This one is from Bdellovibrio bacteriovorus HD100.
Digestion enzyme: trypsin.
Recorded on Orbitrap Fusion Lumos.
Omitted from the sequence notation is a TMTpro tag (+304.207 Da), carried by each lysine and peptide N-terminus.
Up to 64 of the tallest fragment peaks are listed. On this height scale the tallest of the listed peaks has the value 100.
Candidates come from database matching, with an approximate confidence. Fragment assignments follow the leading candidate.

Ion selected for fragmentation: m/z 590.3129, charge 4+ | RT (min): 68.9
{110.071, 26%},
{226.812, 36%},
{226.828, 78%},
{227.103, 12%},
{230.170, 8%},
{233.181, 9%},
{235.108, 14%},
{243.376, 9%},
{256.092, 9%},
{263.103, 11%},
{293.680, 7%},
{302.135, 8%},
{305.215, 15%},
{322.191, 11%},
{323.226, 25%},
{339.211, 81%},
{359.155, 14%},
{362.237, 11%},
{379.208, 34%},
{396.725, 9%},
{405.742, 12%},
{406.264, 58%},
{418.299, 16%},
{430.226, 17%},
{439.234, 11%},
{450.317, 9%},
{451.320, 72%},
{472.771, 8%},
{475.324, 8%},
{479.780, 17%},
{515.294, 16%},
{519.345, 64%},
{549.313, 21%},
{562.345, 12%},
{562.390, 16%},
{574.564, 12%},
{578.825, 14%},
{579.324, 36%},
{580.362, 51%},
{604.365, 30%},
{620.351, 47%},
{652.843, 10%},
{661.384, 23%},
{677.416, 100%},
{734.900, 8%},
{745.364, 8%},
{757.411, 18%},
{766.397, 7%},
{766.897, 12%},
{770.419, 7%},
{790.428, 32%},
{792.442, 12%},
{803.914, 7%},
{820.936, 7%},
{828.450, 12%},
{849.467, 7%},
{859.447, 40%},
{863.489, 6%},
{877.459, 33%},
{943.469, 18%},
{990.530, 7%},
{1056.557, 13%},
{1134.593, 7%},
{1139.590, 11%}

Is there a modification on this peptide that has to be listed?
Modifications to report: none.

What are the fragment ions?
internal PE 227.103, internal DF-CO 235.108, internal DF 263.103, internal SVD 302.135, tag ion 305.215, y3 2+ 339.211, internal GSVD 359.155, y4 2+ 396.725, b1 406.264, y1 451.320, a2 475.324, y2 580.362, b3 604.365, b4 661.384, y3 677.416, b5 790.428, y4 792.442, a6 849.467, b6-H2O 859.447, b6 877.459, b9 1134.593

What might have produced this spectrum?
- TPTGESIGSVDFADPEK: very strong, 99%

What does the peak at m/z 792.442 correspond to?
It is y4 at m/z 792.442: the last 4 residues (DPEK), charge 1+.